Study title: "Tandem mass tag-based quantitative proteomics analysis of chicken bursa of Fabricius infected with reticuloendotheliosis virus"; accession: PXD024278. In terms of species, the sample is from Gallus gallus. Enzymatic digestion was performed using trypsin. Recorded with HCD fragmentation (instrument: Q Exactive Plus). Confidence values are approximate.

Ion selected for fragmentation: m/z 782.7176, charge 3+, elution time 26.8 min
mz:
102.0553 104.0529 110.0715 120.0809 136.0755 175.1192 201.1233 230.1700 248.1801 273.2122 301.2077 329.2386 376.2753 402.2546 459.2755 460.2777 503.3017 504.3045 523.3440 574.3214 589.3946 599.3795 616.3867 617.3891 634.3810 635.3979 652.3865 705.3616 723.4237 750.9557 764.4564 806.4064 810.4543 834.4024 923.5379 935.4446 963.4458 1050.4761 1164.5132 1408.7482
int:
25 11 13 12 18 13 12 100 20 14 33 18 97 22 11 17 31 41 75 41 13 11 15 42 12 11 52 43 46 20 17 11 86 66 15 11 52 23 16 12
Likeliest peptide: [TMT6plex]-VMNMEESNN[Deamidated]GSLSAEFK[TMT6plex] (high)
Formula: C93[13C]8H162N22[15N]2O35S2 | Theoretical neutral mass: 2345.1285 Da | Error: +1.1 ppm | Explained intensity: 69% | Bonds covered: 14 of 16 | Protein's organism: Gallus gallus | Measured neutral mass: 2345.131 Da | Order not fixed by the main ion series: N9-S11
Fragment assignments:
| m/z | ion |
|---|---|
| 376.28 | y1 |
| 523.34 | y2 |
| 652.39 | y3 |
| 723.42 | y4 |
| 810.45 | y5 |
| 923.54 | y6 |
| 329.24 | b1 |
| 460.28 | b2 |
| 574.32 | b3 |
| 705.36 | b4 |
| 834.40 | b5 |
| 963.45 | b6 |
| 1050.48 | b7 |
| 1164.51 | b8 |
| 634.38 | y3-H2O |
| 806.41 | a5 |
| 201.12 | SL internal |
| 102.06 | E immonium |
| 104.05 | M immonium |
| 120.08 | F immonium |
| 230.17 | tag ion |